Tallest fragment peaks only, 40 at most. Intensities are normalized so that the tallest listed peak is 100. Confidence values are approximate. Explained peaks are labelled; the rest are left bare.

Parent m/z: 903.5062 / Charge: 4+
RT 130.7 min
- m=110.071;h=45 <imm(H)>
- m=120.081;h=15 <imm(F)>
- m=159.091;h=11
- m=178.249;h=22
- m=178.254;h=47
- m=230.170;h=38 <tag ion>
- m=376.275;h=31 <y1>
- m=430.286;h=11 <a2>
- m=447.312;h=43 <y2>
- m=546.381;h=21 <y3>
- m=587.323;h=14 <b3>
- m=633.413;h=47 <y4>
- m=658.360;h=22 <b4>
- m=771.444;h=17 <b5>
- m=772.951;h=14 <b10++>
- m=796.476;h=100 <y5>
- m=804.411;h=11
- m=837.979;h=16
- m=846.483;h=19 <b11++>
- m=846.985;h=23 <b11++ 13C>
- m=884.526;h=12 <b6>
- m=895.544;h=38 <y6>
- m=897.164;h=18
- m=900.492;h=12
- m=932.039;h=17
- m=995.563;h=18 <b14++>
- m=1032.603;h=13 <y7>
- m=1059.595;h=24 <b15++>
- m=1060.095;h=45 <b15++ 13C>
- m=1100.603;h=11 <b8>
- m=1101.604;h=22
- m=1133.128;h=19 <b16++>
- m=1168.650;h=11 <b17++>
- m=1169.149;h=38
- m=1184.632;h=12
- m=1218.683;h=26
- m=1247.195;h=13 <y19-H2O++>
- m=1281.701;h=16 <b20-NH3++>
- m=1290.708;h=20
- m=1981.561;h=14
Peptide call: (+229.16)-DLEALLTDK(+229.16)SFIGQQFAVGSHVYSVAK(+229.16)
How sure: very high, 99%
Theoretical neutral mass: 3610.0015 Da
Explained intensity: 70%
Bond coverage: 18 of 26
Precursor neutral mass: 3609.996 Da
Residues whose order the peaks leave open: D1-E3, T7-D8, K9-S10, I12-Q14, V18-S20

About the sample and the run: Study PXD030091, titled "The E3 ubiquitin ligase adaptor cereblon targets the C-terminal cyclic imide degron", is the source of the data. Species in the dataset: Homo sapiens and Bos taurus. Proteins were digested with trypsin. Fragmentation was carried out by HCD, with Orbitrap Fusion Lumos as the instrument.